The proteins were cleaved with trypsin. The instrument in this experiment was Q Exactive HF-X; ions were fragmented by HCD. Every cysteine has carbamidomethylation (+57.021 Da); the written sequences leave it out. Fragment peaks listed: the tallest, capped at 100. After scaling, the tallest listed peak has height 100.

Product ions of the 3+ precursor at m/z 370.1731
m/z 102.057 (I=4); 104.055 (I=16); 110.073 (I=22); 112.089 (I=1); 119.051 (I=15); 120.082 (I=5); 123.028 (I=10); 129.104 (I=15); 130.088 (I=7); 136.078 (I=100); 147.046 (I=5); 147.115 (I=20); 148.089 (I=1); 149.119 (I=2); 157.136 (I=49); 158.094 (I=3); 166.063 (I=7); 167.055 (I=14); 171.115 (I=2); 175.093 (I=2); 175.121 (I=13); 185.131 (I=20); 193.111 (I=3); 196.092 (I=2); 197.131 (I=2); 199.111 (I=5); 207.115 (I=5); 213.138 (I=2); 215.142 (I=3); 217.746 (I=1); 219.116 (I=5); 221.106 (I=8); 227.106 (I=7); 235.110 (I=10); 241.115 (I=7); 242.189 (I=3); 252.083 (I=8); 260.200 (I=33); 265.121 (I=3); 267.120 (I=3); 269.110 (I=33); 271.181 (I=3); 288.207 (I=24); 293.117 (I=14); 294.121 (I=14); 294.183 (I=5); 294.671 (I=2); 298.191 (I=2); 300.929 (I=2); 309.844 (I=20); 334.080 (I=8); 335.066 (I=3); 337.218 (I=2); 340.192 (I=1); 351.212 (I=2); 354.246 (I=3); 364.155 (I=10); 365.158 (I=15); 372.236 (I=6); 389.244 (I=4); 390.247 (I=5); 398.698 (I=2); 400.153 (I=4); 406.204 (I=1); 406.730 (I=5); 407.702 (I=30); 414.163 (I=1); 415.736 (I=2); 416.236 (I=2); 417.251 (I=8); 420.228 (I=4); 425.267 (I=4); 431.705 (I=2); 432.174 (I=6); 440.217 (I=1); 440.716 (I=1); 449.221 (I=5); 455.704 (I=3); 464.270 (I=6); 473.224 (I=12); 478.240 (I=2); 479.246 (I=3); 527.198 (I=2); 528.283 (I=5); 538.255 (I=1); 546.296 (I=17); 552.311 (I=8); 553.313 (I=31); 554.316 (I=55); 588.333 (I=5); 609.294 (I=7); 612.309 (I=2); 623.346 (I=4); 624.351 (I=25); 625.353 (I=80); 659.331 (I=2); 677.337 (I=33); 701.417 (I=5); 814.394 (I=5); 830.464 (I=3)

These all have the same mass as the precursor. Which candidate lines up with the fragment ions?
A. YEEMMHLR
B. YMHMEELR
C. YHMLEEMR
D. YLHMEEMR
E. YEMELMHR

Choose B, YMHMEELR.

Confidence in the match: 99%
Ions assigned:
m/z 102.057: immonium E
m/z 104.055: immonium M
m/z 110.073: immonium H
m/z 112.089: immonium R-NH3
m/z 136.078: immonium Y
m/z 158.094: y(1)-NH3
m/z 175.121: y(1)
m/z 267.120: a(2)
m/z 271.181: y(2)-NH3
m/z 288.207: y(2)
m/z 398.698: y(6)-H2O^2+
m/z 400.153: internal MHM
m/z 407.702: y(6)^2+
m/z 414.163: b(3)-H2O
m/z 417.251: y(3)
m/z 432.174: b(3)
m/z 473.224: y(7)^2+
m/z 527.198: internal HMEE
m/z 528.283: y(4)-H2O
m/z 546.296: y(4)
m/z 659.331: y(5)-H2O
m/z 677.337: y(5)
m/z 814.394: y(6)